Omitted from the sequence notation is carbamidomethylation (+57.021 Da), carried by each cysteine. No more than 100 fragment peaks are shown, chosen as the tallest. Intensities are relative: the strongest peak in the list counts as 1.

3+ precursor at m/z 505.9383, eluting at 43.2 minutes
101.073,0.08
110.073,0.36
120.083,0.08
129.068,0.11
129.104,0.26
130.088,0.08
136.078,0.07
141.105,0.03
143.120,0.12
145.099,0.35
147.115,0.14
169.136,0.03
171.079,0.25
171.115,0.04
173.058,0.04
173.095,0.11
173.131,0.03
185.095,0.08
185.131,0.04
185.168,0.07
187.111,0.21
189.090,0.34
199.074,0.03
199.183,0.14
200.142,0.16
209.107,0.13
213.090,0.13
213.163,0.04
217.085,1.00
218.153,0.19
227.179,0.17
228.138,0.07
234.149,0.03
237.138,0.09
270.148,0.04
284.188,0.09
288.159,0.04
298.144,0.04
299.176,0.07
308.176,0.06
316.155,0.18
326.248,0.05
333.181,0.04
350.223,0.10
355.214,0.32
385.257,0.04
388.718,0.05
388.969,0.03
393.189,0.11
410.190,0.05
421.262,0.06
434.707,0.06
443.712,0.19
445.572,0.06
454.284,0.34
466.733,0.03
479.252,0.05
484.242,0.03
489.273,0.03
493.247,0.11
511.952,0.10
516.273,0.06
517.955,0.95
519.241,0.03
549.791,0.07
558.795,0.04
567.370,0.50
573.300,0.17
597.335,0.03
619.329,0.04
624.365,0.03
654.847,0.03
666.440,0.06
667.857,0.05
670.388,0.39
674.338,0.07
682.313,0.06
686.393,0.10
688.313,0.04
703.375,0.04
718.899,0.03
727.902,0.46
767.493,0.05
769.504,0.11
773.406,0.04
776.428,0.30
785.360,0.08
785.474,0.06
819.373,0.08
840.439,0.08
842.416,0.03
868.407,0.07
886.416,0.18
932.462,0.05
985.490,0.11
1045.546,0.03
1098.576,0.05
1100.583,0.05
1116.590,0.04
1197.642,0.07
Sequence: TANIALIHYADGEK
ID confidence: 0.99
Mods: none
Theoretical neutral mass: 1514.7729 Da
Precursor error: +13.3 ppm
Share of listed intensity explained: 17%
Cleavages seen: 8 of 13
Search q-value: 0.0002
Source protein: Large ribosomal subunit protein uL2 (rplB, A0A1D2JV97)
Taxon: Brochothrix thermosphacta
Residues whose order the peaks leave open: T1-A2, N3-I4, Y9-D11, G12-E13
Peak labels: 110.073 (Imm-H); 129.104 (y1-H2O); 130.088 (y1-NH3); 136.078 (Imm-Y); 145.099 (a2); 147.115 (y1); 173.095 (b2); 316.155 (y3-NH3); 333.181 (y3); 410.190 (y7++); 466.733 (y8++); 549.791 (y10-H2O++); 558.795 (y10++); 682.313 (y6); 819.373 (y7); 932.462 (y8); 1045.546 (y9); 1098.576 (y10-H2O); 1116.590 (y10)

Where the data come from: Sample conditions: material: bacterial cells; medium: meat simulation medium; time: exponential growth phase. Proteolysis was carried out with trypsin. Instrument: Q Exactive HF-X, HCD.